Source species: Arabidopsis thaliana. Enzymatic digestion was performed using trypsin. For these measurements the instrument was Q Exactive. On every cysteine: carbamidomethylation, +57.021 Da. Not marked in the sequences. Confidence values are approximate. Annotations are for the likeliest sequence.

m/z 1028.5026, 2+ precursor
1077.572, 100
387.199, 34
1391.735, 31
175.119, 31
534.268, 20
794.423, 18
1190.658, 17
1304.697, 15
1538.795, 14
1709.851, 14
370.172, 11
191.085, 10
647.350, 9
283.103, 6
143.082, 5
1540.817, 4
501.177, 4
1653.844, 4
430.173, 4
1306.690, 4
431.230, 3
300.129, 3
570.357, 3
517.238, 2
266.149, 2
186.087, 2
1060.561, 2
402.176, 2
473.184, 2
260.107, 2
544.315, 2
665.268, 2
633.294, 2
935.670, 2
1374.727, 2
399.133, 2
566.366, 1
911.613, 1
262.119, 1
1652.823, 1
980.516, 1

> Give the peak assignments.
ion	m/z
y1	175.119
y3	387.199
y4	534.268
y5	647.350
y6	794.423
y8	980.516
y9	1077.572
y10	1190.658
y11	1304.697
y12	1391.735
y13	1538.795
y14	1652.823
y15	1709.851
b6	665.268
y3-NH3	370.172
y4-NH3	517.238
y9-NH3	1060.561
y12-NH3	1374.727
b5-NH3	501.177
a2	191.085
int QG	186.087
int MQ	260.107
int NF	262.119
int QGN	300.129
int PSVF	431.230
int PSVFL	544.315

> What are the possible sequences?
- SMQGNFSNLPSVFLFPDR [0.99]

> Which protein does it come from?
Protein SHOOT GRAVITROPISM 6 (SGR6, F4IP13), residues 993 to 1010; number of other genes with the same peptide: 2.

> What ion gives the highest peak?
For m/z 1077.572, the assignment is y9: the last 9 residues (PSVFLFPDR), charge 1+.

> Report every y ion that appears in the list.
y1, y3, y4, y5, y6, y8, y9, y10, y11, y12, y13, y14 and y15.

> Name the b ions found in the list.
b6.